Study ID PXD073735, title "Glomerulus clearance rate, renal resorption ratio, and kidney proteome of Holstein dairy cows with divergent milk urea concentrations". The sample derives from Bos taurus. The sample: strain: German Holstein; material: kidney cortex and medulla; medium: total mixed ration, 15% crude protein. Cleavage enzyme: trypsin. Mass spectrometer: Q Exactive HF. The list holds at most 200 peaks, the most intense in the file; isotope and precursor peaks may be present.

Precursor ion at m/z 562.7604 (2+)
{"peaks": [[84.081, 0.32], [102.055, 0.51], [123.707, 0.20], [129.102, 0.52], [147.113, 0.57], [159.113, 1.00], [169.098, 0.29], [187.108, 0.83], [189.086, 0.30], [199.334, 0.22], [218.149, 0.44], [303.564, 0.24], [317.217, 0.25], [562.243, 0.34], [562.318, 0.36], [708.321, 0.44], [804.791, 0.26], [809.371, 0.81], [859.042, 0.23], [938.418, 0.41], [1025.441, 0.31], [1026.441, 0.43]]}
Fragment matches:
147.11,y1
218.15,y2
317.22,y3
708.32,y6
809.37,y7
938.42,y8
1025.44,y9
187.11,b2
129.10,y1-H2O
169.10,b2-H2O
159.11,a2
84.08,Imm-K-NH3
102.06,Imm-E
Peptide: VSETEM(ox)DVAK
Certainty: 0.99
Modified residues: oxidation on M6
Explained intensity: 72%
Backbone bonds with an ion: 7 of 9
Source protein: Cellular repressor of E1A stimulateds 1 (CREG1, F1MX50)
Measured neutral mass: 1123.506 Da
Order not fixed by the main ion series: E5-D7